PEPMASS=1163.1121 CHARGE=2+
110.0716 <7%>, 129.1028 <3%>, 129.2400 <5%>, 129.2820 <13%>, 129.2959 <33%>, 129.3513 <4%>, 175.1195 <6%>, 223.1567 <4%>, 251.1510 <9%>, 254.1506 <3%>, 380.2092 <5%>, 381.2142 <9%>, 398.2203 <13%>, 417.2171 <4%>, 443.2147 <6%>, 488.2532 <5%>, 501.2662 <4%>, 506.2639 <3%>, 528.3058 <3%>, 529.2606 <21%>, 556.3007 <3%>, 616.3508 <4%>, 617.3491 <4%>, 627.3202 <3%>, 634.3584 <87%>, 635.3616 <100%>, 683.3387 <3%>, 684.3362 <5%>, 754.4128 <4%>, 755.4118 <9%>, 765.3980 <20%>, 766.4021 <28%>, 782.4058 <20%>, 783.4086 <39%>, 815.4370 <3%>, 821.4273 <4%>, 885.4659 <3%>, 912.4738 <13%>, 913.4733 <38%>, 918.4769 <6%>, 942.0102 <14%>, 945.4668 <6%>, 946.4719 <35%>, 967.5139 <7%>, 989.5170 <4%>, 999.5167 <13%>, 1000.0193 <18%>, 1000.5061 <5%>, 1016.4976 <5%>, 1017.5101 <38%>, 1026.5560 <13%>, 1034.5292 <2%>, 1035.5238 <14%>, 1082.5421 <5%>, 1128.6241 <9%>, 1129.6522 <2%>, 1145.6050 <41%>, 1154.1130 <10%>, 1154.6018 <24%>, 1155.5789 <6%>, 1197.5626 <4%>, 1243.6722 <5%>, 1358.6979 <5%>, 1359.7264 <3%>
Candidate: VLDDIKPADDDETAGVNIIRR (strong)
Modifications: none; Chemical formula: C98H165N29O36; Taxon: Nitratidesulfovibrio vulgaris; Residues the ladder does not order: V1-D3, P7-D9, E12-R20
Interpreted peaks: 175.1195: y1; 443.2147: b4; 528.3058: a5; 556.3007: b5; 821.4273: y15^2; 885.4659: y16^2; 942.0102: y17^2; 967.5139: b9; 999.5167: y18^2; 1000.0193: y18^2 M+1; 1082.5421: b10; 1154.1130: parent-H2O^2; 1154.6018: parent-NH3^2; 1197.5626: b11; 1243.6722: y11; 1358.6979: y12

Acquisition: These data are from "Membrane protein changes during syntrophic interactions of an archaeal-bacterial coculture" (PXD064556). Species listed for the study: Nitratidesulfovibrio vulgaris str. Hildenborough and Methanococcus maripaludis S2. The sample: material: whole cells; medium: CCMA medium, anaerobic, 37 °C; time: stationary phase. The digestion used trypsin. Instrument: Orbitrap Exploris 480 (fragmentation by HCD).